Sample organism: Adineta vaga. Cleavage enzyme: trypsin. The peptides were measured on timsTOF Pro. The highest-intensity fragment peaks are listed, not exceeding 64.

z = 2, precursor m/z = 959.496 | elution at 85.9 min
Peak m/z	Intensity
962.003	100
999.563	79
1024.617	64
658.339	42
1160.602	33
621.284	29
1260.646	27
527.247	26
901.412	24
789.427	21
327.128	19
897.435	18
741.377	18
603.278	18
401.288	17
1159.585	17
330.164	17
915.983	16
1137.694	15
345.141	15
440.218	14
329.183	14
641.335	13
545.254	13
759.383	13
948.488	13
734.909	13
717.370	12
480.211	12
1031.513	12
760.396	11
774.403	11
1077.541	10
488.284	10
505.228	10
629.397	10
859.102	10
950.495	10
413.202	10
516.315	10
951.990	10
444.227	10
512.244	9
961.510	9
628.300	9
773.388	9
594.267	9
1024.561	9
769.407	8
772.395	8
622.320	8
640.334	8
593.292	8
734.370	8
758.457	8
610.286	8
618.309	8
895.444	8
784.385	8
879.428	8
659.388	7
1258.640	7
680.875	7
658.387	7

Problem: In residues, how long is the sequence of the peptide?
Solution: 16 amino acid residues.

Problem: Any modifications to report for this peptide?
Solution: Yes. To report: carbamidomethylation on C8 and carbamidomethylation on C11.

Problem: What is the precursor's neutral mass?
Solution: 1916.977 Da, which is the difference m/z − 1.00728 multiplied by 2.

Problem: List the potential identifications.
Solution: SLQSELTC[Carbamidomethyl]PIC[Carbamidomethyl]LDLLR (prob. 99%)

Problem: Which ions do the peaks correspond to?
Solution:
- 401.288: y3
- 516.315: y4
- 629.397: y5
- 789.427: y6
- 999.563: y8
- 1159.585: y9
- 1260.646: y10
- 915.983: y15(2+)
- 329.183: b3
- 545.254: b5
- 658.339: b6
- 759.383: b7
- 772.395: y6-NH3
- 622.320: y10-NH3(2+)
- 527.247: b5-H2O
- 640.334: b6-H2O
- 741.377: b7-H2O
- 901.412: b8-H2O
- 950.495: parent-H2O(2+)
- 327.128: internal-QSE-H2O
- 330.164: internal-SEL
- 345.141: internal-QSE